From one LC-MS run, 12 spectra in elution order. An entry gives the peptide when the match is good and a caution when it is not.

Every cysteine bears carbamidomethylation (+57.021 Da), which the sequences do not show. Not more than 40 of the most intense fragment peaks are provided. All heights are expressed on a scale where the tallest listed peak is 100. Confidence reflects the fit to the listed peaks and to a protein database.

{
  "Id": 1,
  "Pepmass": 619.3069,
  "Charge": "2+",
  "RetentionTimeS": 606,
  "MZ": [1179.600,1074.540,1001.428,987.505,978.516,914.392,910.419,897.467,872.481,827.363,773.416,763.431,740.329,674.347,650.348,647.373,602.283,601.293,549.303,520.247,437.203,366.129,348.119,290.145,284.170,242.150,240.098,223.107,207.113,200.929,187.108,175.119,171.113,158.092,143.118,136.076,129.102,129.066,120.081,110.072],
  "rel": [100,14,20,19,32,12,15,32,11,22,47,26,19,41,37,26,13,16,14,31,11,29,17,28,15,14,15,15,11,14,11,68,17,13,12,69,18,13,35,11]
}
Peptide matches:
  YSDVVSTTTHK, almost certain
PTMs: none; Theoretical neutral mass: 1236.5986 Da; Cleavages seen: 6 of 10
Annotation: 284.17 [y2+], 674.35 [y6+], 773.42 [y7+], 872.48 [y8+], 987.51 [y9+], 1074.54 [y10+], 366.13 [b3+], 129.10 [y1-H2O+], 348.12 [b3-H2O+], 223.11 [a2+], 110.07 [imm H], 136.08 [imm Y]

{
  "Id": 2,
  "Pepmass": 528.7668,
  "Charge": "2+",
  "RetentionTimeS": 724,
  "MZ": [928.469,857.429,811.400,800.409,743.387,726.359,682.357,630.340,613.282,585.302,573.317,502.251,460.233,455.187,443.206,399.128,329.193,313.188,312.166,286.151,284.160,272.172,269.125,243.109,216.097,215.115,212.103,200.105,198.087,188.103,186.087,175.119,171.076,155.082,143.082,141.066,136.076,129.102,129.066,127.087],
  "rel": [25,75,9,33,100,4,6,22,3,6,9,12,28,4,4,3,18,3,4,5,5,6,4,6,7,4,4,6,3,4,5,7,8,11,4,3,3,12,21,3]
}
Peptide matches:
  GAAGGP[Oxidation]GLMGPR, almost certain
PTMs: oxidation on P6; Theoretical neutral mass: 1055.5182 Da; Cleavages seen: 10 of 11
Annotation: 175.12 [y1+], 272.17 [y2+], 329.19 [y3+], 460.23 [y4+], 573.32 [y5+], 630.34 [y6+], 743.39 [y7+], 800.41 [y8+], 857.43 [y9+], 928.47 [y10+], 129.07 [b2+], 200.11 [b3+], 312.17 [y3-NH3+], 443.21 [y4-NH3+], 726.36 [y7-NH3+], 127.09 [internal GP-CO], 143.08 [internal AA], 155.08 [internal GP], 171.08 [internal GP[Oxidation]], 186.09 [internal AGG], 284.16 [internal P[Oxidation]GL]

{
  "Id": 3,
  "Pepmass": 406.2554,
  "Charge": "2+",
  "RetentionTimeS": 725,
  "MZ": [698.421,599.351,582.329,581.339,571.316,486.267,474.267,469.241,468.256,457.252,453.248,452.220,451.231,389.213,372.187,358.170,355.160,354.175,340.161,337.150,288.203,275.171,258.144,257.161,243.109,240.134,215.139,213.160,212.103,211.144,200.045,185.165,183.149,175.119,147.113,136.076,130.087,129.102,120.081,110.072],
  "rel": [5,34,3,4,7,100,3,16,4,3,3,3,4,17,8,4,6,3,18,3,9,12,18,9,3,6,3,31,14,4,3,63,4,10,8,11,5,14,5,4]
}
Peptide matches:
  IVIPNQK, almost certain
PTMs: none; Theoretical neutral mass: 810.4963 Da; Cleavages seen: 6 of 6
Annotation: 147.11 [y1+], 275.17 [y2+], 389.21 [y3+], 486.27 [y4+], 599.35 [y5+], 698.42 [y6+], 213.16 [b2+], 129.10 [y1-H2O+], 130.09 [y1-NH3+], 257.16 [y2-H2O+], 258.14 [y2-NH3+], 372.19 [y3-NH3+], 468.26 [y4-H2O+], 469.24 [y4-NH3+], 582.33 [y5-NH3+], 185.17 [a2+], 183.15 [internal IP-CO], 211.14 [internal IP], 212.10 [internal PN], 243.11 [internal NQ], 340.16 [internal PNQ], 453.25 [internal IPNQ]

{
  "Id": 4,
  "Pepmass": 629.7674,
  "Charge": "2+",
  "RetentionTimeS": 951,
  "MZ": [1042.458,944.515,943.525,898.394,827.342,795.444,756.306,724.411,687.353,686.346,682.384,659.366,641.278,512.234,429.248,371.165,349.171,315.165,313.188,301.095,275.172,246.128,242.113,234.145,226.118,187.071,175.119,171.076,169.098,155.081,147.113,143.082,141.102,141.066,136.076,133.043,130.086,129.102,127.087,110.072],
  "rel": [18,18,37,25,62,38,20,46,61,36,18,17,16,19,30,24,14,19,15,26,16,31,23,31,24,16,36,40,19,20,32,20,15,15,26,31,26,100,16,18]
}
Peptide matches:
  GTCIADEYDSK, almost certain
PTMs: only the fixed ones; Theoretical neutral mass: 1257.5183 Da; Cleavages seen: 7 of 10
Annotation: 147.11 [y1+], 234.15 [y2+], 349.17 [y3+], 512.23 [y4+], 641.28 [y5+], 756.31 [y6+], 827.34 [y7+], 129.10 [y1-H2O+], 130.09 [y1-NH3+], 141.07 [b2-H2O+], 301.10 [b3-H2O+], 133.04 [imm C(cam)], 136.08 [imm Y]

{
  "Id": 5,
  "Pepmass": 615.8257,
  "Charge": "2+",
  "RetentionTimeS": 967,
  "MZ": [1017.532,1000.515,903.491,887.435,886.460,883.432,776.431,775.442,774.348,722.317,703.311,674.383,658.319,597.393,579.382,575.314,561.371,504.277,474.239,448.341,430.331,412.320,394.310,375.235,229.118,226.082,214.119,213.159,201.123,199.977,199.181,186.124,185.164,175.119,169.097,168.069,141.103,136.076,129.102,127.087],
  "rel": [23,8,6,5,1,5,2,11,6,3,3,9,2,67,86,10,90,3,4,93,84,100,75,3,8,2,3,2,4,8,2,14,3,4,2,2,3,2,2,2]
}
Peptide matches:
  NVNQTVAETVR, highly likely
PTMs: none; Theoretical neutral mass: 1229.6364 Da; Cleavages seen: 7 of 10
Annotation: 175.12 [y1+], 375.24 [y3+], 504.28 [y4+], 575.31 [y5+], 674.38 [y6+], 903.49 [y8+], 1017.53 [y9+], 214.12 [b2+], 886.46 [y8-NH3+], 186.12 [a2+]

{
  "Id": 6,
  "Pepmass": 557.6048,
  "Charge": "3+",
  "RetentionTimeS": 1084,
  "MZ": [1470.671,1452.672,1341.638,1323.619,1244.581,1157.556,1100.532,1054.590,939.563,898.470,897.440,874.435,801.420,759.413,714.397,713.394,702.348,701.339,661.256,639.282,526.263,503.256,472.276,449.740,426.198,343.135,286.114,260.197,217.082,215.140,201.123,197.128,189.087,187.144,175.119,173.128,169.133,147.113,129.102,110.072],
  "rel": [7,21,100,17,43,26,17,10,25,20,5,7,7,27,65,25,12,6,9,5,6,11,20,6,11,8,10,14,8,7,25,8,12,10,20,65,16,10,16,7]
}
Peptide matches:
  SLEPSGPEDEEGIRR, almost certain
PTMs: none; Theoretical neutral mass: 1669.7907 Da; Cleavages seen: 8 of 14
Annotation: 175.12 [y1+], 759.41 [y6+], 874.44 [y7+], 1100.53 [y9+], 1157.56 [y10+], 1244.58 [y11+], 1341.64 [y12+], 1470.67 [y13+], 201.12 [b2+], 1323.62 [y12-H2O+], 1452.67 [y13-H2O+], 173.13 [a2+]

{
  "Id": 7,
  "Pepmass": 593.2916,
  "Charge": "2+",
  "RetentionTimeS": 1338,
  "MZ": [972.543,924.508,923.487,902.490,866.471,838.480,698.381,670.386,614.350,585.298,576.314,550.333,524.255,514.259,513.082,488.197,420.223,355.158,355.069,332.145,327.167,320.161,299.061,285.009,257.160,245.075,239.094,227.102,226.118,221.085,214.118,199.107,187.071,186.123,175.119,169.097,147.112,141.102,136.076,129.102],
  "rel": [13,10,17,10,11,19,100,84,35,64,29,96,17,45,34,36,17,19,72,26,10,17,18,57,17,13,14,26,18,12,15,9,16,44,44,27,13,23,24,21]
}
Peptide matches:
  RLEDAIPAGED, almost certain
PTMs: none; Theoretical neutral mass: 1184.5673 Da; Cleavages seen: 5 of 10
Annotation: 488.20 [y5+], 514.26 [b4+], 585.30 [b5+], 698.38 [b6+], 866.47 [b8+], 923.49 [b9+], 245.08 [y2-H2O+], 670.39 [a6+], 838.48 [a8+], 226.12 [internal PAG], 355.16 [internal PAGE]

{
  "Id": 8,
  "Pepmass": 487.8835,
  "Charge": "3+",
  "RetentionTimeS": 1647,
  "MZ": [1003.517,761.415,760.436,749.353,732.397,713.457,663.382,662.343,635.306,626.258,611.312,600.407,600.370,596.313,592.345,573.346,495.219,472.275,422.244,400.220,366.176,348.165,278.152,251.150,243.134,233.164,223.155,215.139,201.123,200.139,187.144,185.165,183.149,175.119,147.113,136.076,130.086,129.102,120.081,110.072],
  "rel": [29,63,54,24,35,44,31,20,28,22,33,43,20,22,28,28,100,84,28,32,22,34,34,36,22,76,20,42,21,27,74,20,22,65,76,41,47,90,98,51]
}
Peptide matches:
  HLDEMSNDEIMK, almost certain
PTMs: none; Theoretical neutral mass: 1460.6276 Da; Cleavages seen: 8 of 11
Annotation: 147.11 [y1+], 278.15 [y2+], 635.31 [y5+], 749.35 [y6+], 251.15 [b2+], 366.18 [b3+], 495.22 [b4+], 626.26 [b5+], 129.10 [y1-H2O+], 130.09 [y1-NH3+], 348.17 [b3-H2O+], 223.16 [a2+], 110.07 [imm H]

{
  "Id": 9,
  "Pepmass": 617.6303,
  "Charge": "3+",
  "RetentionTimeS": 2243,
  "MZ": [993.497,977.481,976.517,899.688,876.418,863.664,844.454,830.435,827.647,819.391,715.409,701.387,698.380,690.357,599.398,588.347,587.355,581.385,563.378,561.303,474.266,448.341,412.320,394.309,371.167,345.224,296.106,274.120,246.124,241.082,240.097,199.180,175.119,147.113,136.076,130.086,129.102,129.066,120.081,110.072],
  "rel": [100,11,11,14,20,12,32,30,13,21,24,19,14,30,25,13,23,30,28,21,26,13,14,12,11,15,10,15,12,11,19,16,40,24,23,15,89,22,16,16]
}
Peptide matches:
  ILSWLSSSDDKNDENK, about even
Annotation: 147.11 [y1+], 129.10 [y1-H2O+], 130.09 [y1-NH3+], 199.18 [a2+]

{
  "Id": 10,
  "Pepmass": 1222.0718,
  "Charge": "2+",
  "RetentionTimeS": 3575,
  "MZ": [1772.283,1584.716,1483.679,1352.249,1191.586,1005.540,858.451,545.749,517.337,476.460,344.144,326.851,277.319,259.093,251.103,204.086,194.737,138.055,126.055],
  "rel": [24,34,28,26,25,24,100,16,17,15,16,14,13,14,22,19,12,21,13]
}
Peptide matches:
  TTIEDVEATEYGEFPEDEKLK, highly likely
PTMs: none; Theoretical neutral mass: 2442.1326 Da; Cleavages seen: 6 of 20
Annotation: 517.34 [y4+], 858.45 [y7+], 1005.54 [y8+], 1191.59 [y10+], 1483.68 [y12+], 1584.72 [y13+], 344.14 [internal EDV]

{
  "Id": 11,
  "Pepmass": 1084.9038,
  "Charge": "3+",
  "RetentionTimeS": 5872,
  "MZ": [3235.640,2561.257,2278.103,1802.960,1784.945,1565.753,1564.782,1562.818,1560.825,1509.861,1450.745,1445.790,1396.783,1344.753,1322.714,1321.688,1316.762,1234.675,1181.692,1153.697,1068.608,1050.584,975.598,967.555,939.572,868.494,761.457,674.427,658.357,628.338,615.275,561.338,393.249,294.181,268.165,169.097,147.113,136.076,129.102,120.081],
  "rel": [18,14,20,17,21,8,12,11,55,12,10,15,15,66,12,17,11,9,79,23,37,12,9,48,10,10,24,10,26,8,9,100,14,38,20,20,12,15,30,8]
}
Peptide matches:
  [Acetyl]-SLSTARPLVTIYTDKNESSGDTISLPAVFK, almost certain
PTMs: acetylation on the N-terminus; Theoretical neutral mass: 3251.6925 Da; Cleavages seen: 19 of 29
Annotation: 147.11 [y1+], 294.18 [y2+], 393.25 [y3+], 561.34 [y5+], 674.43 [y6+], 761.46 [y7+], 975.60 [y9+], 1234.68 [y12+], 1321.69 [y13+], 1450.75 [y14+], 1564.78 [y15+], 658.36 [b6+], 868.49 [b8+], 967.56 [b9+], 1068.61 [b10+], 1181.69 [b11+], 1344.75 [b12+], 1445.79 [b13+], 1560.83 [b14+], 1802.96 [b16+], 2278.10 [b21+], 129.10 [y1-H2O+], 1050.58 [b10-H2O+], 1784.95 [b16-H2O+], 2561.26 [b24-H2O+], 1153.70 [a11+], 1316.76 [a12+], 169.10 [internal PA], 268.17 [internal PAV], 120.08 [imm F], 136.08 [imm Y]

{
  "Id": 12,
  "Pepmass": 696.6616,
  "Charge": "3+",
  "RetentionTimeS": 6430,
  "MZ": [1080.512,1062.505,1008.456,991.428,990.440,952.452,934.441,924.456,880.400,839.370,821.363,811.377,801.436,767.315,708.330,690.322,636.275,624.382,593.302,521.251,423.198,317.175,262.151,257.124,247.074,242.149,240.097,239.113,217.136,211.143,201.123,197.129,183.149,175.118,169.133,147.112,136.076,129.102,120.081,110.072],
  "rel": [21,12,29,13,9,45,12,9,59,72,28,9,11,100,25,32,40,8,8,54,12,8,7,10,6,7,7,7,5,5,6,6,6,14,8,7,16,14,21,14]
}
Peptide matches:
  EGVHGLDMLQQLMDMQSR, almost certain
PTMs: none; Theoretical neutral mass: 2086.9598 Da; Cleavages seen: 12 of 17
Annotation: 175.12 [y1+], 262.15 [y2+], 521.25 [y4+], 636.28 [y5+], 767.32 [y6+], 880.40 [y7+], 1008.46 [y8+], 423.20 [b4+], 593.30 [b6+], 708.33 [b7+], 839.37 [b8+], 952.45 [b9+], 1080.51 [b10+], 990.44 [y8-H2O+], 991.43 [y8-NH3+], 690.32 [b7-H2O+], 821.36 [b8-H2O+], 934.44 [b9-H2O+], 1062.51 [b10-H2O+], 811.38 [a8+], 924.46 [a9+], 242.15 [internal LQ], 247.07 [internal DM], 257.12 [internal QQ], 110.07 [imm H]

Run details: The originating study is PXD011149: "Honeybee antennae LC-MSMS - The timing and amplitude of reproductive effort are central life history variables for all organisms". Biological source: Apis mellifera. Nurse bee antennae homogenized in liquid nitrogen, urea/thiourea/CHAPS lysis, trypsin digestion, high pH reversed-phase fractionation into 7 fractions; nano-LC-MS/MS on Q Exactive HF with EASY-nLC 1200; label-free quantification in PEAKS. Digestion protease: trypsin.